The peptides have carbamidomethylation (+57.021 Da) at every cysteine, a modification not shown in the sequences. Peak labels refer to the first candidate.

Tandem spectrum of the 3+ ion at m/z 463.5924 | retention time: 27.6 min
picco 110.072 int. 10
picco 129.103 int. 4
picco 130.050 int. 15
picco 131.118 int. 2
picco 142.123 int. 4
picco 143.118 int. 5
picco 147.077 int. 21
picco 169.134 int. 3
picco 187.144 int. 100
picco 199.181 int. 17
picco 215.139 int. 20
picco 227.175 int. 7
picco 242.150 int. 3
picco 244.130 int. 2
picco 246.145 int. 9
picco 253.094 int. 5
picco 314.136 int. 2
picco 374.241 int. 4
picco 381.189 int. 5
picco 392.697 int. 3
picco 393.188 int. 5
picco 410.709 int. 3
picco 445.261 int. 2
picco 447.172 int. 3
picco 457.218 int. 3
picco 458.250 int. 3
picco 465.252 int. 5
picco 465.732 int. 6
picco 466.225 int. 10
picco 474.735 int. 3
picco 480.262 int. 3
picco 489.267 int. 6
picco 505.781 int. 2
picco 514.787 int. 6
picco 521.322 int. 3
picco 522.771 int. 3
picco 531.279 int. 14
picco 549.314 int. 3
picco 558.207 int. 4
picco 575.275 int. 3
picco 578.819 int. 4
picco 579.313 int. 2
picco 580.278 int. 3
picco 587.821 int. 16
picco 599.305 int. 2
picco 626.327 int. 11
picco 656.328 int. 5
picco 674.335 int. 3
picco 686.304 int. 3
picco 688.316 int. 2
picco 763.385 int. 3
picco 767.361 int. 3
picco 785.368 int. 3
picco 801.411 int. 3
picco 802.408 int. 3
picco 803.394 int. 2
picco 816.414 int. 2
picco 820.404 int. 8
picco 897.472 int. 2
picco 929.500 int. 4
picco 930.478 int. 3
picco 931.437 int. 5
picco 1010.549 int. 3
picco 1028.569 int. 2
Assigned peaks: 147.077 y1+ +Q | 246.145 y2+ +V | 374.241 y3+ +K | 489.267 y4+ +D | 626.327 y5+ +H | 763.385 y6+ +H | 820.404 y7+ +G | 410.709 y7++ | 474.735 y8++ +Q | 531.279 y9++ +L | 587.821 y10++ +L | 215.139 b2+ +TL | 130.050 y1-NH3+ | 931.437 y8-NH3+ | 465.732 y8-H2O++ | 466.225 y8-NH3++ | 522.771 y9-NH3++ | 578.819 y10-H2O++ | 579.313 y10-NH3++ | 187.144 a2+ | 199.181 LL-CO internal | 227.175 LL internal | 242.150 LQ internal | 244.130 DK internal | 253.094 HD internal | 381.189 HDK internal | 447.172 GHHD internal | 110.072 imm H
Candidate peptides: {"TLLLQGHHDKVQ": 0.99}
Modified residues: none
Monoisotopic mass: 1387.7572 Da
Protein match: WD repeat and FYVE domain-containing protein 1 (WDFY1, Q8IWB7)
Precursor neutral mass: 1387.755 Da
Order not fixed by the main ion series: T1-L2

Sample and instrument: The analysed material came from Homo sapiens. Fragmentation type: HCD.